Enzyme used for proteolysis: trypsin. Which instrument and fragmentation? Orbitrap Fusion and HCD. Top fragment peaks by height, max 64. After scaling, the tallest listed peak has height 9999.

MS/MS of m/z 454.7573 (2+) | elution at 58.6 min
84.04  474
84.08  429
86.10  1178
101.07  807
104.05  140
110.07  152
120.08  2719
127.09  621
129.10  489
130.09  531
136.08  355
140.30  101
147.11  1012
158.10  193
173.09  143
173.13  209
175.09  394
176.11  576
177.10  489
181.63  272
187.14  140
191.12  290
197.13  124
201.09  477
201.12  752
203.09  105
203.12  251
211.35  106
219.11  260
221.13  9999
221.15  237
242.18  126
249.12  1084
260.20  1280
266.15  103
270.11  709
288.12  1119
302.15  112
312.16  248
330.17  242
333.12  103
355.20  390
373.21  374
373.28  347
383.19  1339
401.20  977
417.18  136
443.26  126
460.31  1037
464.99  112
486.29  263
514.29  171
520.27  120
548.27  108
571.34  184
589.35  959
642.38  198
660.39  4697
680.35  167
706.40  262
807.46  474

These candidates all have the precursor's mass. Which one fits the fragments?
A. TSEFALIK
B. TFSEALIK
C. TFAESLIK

Result: C, TFAESLIK. Count of matched b and y ions: 4 for A, 6 for B and 8 for C.

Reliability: 99%
Marked peaks: y(1) = 147.11, y(2) = 260.20, y(3) = 373.28, y(4) = 460.31, y(5) = 589.35, y(6) = 660.39, y(7) = 807.46, b(2) = 249.12, y(1)-H2O = 129.10, y(1)-NH3 = 130.09, y(2)-H2O = 242.18, y(5)-H2O = 571.34, y(6)-H2O = 642.38, b(3)-H2O = 302.15, a(2) = 221.13, int AE-CO = 173.09, int SL-CO = 173.13, int FA-CO = 191.12, int AE = 201.09, int SL = 201.12, int FA = 219.11, int AES-H2O = 270.11, int AES = 288.12, int ESL-H2O = 312.16, int ESL = 330.17, int AESL = 401.20, E-H2O immonium = 84.04, K-NH3 immonium = 84.08, L/I immonium = 86.10, F immonium = 120.08